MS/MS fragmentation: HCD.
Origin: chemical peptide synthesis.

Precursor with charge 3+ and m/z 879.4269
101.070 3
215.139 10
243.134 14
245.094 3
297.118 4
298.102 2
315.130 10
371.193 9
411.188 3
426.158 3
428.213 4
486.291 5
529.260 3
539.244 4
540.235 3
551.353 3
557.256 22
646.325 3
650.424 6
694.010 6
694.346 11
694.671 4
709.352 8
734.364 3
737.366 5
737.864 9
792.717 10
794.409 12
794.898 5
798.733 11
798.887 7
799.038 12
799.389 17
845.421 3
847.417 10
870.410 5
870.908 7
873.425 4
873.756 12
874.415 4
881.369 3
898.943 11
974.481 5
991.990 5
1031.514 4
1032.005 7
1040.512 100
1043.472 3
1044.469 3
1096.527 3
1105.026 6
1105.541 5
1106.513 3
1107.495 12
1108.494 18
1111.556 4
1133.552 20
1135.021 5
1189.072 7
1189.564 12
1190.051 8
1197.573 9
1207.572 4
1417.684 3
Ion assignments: 101.070 immonium Q | 215.139 a2 | 243.134 b2 | 297.118 int. EQG-18 | 315.130 int. EQG | 371.193 b3 | 411.188 b4-17 | 428.213 b4 | 486.291 y4 | 529.260 a5 | 539.244 b5-18 | 540.235 b5-17 | 557.256 b5 | 646.325 y5 | 734.364 y12^2 | 798.887 y13^2 | 873.425 parent-18^3 | 873.756 parent-17^3 | 898.943 y15^2 | 991.990 y16^2 | 1031.514 y17-18^2 | 1032.005 y17-17^2 | 1040.512 b9 | 1096.527 y18-17^2 | 1105.026 y18^2 | 1111.556 y9 | 1133.552 y19^2 | 1189.072 y20-17^2 | 1189.564 y20-17^2 iso1 | 1197.573 y20^2
Leading candidate: LEQGEPWTVENEIHSQIC(cam)PEIK (confidence 99%)
PTMs: carbamidomethylation on C18
Theoretical neutral mass: 2635.2588 Da
Intensity explained: 58%
Order not fixed by the main ion series: L1-E2, T8-V9, N11-I13, H14-I17, P19-K22